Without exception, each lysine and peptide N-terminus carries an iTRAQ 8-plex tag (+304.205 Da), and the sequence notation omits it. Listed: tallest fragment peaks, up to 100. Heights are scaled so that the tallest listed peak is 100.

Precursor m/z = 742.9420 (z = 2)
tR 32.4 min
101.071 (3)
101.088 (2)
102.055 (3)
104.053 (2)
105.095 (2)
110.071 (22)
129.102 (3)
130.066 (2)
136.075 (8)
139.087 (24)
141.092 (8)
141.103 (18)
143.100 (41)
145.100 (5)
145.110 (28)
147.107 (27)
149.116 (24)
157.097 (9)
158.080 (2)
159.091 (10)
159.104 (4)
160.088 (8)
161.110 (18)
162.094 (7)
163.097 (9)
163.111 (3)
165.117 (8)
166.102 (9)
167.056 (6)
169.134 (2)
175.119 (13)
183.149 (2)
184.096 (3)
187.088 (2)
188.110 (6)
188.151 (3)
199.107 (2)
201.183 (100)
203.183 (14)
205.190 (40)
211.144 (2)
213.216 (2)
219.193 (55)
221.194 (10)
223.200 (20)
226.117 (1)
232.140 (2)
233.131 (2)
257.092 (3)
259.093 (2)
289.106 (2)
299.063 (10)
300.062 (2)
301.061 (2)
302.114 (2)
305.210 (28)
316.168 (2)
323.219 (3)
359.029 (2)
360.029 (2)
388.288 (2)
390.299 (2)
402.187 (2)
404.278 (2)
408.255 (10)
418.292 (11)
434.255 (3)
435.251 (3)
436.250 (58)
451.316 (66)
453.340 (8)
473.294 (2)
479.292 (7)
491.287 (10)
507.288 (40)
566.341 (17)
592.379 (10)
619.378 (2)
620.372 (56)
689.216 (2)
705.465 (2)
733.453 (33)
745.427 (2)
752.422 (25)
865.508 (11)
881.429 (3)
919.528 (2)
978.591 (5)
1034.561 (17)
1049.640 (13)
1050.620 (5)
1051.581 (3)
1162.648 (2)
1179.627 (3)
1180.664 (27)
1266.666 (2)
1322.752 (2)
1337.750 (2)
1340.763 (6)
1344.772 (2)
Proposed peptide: MALIWDK - 99%
PTMs: only the fixed ones
Calculated monoisotopic mass: 1483.8682 Da
Intensity explained: 37%
Bonds covered: 6 of 6
Observed mass: 1483.869 Da
Fragment ions:
mz,ion
104.053,imm(M)
159.091,imm(W)
305.210,intact tag
408.255,a1+
436.250,b1+
451.316,y1+
479.292,a2+
507.288,b2+
566.341,y2+
592.379,a3+
620.372,b3+
705.465,a4+
733.453,b4+
752.422,y3+
865.508,y4+
919.528,b5+
978.591,y5+
1034.561,b6+
1049.640,y6+

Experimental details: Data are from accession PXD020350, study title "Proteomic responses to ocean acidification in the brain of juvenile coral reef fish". organism=Acanthochromis polyacanthus. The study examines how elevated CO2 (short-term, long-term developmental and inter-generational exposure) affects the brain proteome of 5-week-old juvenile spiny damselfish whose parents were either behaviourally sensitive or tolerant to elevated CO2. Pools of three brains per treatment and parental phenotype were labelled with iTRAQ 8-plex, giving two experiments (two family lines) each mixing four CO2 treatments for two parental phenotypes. The sample: material: whole brain; time: juvenile, 5 weeks old; extract: protein, tryptic peptides, SCX fractionated; mixed channels: control and elevated CO2 (short-term, long-term, inter-generational) for sensitive and tolerant parental phenotypes. The digestion used trypsin. Note that the instrument was Q Exactive HF.